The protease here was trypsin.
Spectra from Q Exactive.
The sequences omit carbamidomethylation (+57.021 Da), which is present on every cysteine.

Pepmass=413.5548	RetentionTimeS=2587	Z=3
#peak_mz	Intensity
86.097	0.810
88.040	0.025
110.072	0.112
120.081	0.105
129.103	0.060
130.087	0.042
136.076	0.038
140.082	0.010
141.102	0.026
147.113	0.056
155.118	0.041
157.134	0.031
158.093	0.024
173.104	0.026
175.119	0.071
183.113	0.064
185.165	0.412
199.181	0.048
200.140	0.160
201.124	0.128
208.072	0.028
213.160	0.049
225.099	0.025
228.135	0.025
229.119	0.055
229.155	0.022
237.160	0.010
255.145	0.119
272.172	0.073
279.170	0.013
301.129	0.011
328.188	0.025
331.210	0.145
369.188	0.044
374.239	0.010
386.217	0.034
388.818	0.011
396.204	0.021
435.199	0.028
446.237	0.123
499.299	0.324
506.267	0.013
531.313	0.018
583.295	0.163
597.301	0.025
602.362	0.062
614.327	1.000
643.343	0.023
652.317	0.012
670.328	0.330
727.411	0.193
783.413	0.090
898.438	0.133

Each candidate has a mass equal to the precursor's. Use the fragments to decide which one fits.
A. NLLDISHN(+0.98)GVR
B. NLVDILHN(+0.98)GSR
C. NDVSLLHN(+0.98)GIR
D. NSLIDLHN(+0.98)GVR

A.

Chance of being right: 99%
Peak annotations: imm L/I at 86.097; y6 at 670.328; y5 at 583.295; a2 at 200.140; y3 at 331.210; y8 at 898.438; y4 at 446.237; imm H at 110.072; y7 at 783.413; y1 at 175.119; b2 at 228.135; imm D at 88.040; y1-NH3 at 158.093; y9 2+ at 506.267; y6-H2O at 652.317